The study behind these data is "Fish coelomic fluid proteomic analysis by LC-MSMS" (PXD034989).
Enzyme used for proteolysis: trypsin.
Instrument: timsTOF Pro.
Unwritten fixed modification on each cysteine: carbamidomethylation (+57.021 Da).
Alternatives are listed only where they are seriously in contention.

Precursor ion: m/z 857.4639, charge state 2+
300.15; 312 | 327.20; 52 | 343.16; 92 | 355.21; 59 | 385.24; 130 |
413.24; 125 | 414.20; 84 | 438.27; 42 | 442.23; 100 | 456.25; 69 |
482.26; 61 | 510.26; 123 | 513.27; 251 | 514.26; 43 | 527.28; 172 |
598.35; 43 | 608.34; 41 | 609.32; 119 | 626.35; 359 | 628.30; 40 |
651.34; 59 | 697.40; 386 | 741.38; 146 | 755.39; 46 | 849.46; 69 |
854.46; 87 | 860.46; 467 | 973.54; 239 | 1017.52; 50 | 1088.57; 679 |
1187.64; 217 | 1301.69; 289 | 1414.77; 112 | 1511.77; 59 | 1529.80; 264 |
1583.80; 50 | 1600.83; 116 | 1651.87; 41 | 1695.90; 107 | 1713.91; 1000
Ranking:
#1 LADINVDLYALGTHAK [high]
Mods: none
Chemical formula: C77H124N20O24
Calculated monoisotopic mass: 1712.9097 Da
Intensity explained: 93%
Backbone bonds with an ion: 13 of 15
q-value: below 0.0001
Peaks accounted for:
mz,ion
1713.91,precursor
1088.57,b10
860.46,y8
697.40,y7
626.35,b6
300.15,b3
1301.69,y12
1529.80,y14
513.27,y5
973.54,y9
1187.64,y11
527.28,b5
741.38,b7
385.24,a4
413.24,b4
510.26,b5-NH3
609.32,b6-NH3
1600.83,y15
1414.77,y13
442.23,internal DINV
343.16,internal DIN
854.46,b8
414.20,internal ADIN
456.25,y4
1511.77,y14-H2O
651.34,y12 2+
355.21,y3
327.20,internal INV
1017.52,b9
1583.80,y15-NH3
598.35,a6
608.34,b6-H2O